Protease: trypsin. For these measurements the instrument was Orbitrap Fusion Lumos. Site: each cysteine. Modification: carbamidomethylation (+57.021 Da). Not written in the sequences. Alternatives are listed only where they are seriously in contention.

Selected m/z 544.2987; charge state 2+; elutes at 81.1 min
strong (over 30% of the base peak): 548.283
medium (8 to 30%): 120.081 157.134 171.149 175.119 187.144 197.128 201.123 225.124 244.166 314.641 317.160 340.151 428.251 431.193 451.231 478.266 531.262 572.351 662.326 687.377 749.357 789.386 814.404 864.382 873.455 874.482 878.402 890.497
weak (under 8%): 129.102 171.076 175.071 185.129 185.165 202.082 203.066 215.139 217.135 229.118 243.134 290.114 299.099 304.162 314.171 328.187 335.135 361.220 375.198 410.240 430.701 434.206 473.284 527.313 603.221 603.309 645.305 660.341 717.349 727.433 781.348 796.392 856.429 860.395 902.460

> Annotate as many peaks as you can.
y1 +R	175.12
y4 +VQA	473.28
y5 +V	572.35
y6 +D	687.38
y7 +W	873.46
b2 +TL	215.14
y7-17	856.43
b2-18	197.13
a2	187.14

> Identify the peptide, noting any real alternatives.
TLWDVVQAR
Estimated probability: 99%
Other candidates: none found

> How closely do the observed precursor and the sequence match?
Calc. m/z 544.2984, error +0.6 ppm.